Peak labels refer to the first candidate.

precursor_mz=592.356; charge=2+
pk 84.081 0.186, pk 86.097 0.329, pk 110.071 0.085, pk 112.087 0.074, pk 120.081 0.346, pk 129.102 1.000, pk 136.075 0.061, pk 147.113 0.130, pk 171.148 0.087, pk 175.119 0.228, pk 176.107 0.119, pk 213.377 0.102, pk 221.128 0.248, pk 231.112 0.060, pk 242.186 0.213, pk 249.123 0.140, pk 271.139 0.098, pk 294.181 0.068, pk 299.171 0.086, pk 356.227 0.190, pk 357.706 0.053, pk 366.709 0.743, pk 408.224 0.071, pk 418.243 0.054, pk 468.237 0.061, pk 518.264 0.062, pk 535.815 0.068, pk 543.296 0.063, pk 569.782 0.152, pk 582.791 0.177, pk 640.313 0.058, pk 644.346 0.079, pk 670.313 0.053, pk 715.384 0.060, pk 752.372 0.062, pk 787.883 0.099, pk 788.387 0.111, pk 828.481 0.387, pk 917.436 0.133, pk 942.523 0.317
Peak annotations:
m/z 84.08: imm(K-NH3)
m/z 86.10: imm(L/I)
m/z 129.10: y1-H2O
m/z 147.11: y1
m/z 242.19: b2
m/z 356.23: b3
m/z 357.71: y7-NH3²⁺
m/z 535.82: y10²⁺
m/z 828.48: y8
m/z 942.52: y9
Sequences that fit:
1. IKNPEAALTVK - fairly confident
Modified residues: none
Chemical formula: C53H94N14O16
Calculated monoisotopic mass: 1182.6972 Da
Source protein: DUF2892 domain-containing protein (SAMN05192540_3445, A0A1H4TE57)
Protein positions: 72-82

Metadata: The sample analysed here came from Maribacter sp. MAR_2009_72. Sample details: strain: MAR_2009_72 (DSM 29384); material: cells; medium: HaHa_100V with 0.3 g/L casamino acids; treatment: galactose; dose: 2 g/L; time: harvest at OD600 0.25. Digest: trypsin. The spectra come from Q Exactive HF, and fragmentation was by HCD.